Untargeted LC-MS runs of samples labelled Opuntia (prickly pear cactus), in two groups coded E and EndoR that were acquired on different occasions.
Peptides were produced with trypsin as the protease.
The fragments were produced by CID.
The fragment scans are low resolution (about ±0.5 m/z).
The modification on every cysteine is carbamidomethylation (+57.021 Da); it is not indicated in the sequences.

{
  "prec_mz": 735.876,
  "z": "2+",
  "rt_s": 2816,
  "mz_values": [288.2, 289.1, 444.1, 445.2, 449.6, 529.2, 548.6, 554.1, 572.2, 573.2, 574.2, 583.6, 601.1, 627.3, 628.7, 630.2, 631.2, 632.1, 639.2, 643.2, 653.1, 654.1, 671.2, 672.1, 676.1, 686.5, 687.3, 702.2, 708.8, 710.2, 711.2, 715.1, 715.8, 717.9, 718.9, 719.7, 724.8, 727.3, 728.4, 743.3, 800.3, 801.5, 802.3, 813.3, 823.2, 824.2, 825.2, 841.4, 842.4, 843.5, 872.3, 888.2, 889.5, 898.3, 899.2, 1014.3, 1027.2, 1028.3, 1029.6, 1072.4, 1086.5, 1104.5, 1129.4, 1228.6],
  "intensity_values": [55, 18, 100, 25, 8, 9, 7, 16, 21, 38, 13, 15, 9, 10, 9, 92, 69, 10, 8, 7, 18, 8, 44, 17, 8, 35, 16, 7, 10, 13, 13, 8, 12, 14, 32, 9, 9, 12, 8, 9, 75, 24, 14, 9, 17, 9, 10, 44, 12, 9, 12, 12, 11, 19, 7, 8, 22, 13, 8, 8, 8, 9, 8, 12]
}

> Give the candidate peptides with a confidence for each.
* ELVDDVGIGEPATR [very high]

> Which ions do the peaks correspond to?
y(4) 444.1
y(5) 573.2
y(6) 630.2
y(7) 743.3
y(8) 800.3
y(10) 1014.3
y(11) 1129.4
y(12) 1228.6
b(5) 572.2
b(6) 671.2
b(8) 841.4
b(9) 898.3
b(10) 1027.2
b(5)-H2O 554.1
b(6)-H2O 653.1
b(7)-H2O 710.2
a(6) 643.2
a(8) 813.3
y(4) iso1 445.2
y(5) iso1 574.2
b(6)-H2O iso1 654.1
b(6) iso1 672.1
y(8) iso1 801.5
b(8) iso1 842.4
b(9) iso1 899.2
b(10) iso1 1028.3

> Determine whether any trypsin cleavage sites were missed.
No.

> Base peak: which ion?
The peak at m/z 444.1 is the ion y(4), which here means the last 4 residues (PATR), charge 1+.

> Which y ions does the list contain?
y4, y5, y6, y7, y8, y10, y11 and y12.

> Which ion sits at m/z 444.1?
The ion y(4) gives the peak at m/z 444.1; it corresponds to the last 4 residues (PATR), charge 1+.